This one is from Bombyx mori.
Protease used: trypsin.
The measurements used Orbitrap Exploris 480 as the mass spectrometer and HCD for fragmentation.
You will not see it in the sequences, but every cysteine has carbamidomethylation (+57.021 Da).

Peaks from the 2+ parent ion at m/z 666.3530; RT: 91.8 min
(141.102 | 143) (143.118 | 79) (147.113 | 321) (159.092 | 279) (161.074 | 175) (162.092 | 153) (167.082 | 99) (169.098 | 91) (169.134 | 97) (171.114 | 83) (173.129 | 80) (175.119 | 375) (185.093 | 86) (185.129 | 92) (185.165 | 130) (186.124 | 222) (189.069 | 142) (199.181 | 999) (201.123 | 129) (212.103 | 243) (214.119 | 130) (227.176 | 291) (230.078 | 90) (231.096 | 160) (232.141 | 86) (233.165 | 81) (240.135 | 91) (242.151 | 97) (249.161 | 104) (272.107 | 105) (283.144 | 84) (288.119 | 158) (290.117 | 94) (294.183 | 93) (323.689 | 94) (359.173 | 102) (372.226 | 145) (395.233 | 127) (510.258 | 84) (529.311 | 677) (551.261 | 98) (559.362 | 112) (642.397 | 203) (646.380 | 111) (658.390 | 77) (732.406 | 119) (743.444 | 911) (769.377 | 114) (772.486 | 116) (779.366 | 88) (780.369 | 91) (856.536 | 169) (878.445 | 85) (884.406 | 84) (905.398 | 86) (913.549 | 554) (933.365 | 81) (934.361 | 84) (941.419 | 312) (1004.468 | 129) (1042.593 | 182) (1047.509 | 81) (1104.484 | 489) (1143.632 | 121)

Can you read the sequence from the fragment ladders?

Precursor m/z 666.3530, charge 2+, neutral mass 1330.691 Da.

y series, read from the C-terminus, beginning at water plus a proton (19.018):
y1 175.119: +156.101 = R
y2 232.141: +57.022 = G
y? 529.311: +297.170 = a gap, not read here
y? 642.397: +113.086 = L/I
y? 743.444: +101.047 = T
y? 856.536: +113.092 = L/I
y? 913.549: +57.013 = G
y? 1042.593: +129.044 = E
y? 1143.632: +101.039 = T
Mass difference, last y ion to MH+: 188.07 = perhaps G + M, or S + T (order unknown)

Here is the b series, read from the N-terminus and starting from a proton (1.007):
b2 189.069: +188.062 = perhaps G + M, or S + T (order unknown)
b3 290.117: +101.048 = T

Combined: <188.062>TEGLTL<297.170>GR. These steps give only the mass of each gap. L = Leu or Ile.

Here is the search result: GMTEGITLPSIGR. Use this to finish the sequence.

188.062 Da is GM, whose residues add up to 188.062.
297.170 Da is PSI, whose residues add up to 297.169.
Calculated mass 1330.691 Da; observed 1330.691 Da.

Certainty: 0.99
Peak labels:
161.07  a2
175.12  y1
189.07  b2
232.14  y2
272.11  b3-H2O
288.12  internal TEG
290.12  b3
372.23  y7^2
529.31  y5
642.40  y6
743.44  y7
856.54  y8
913.55  y9
1042.59  y10
1143.63  y11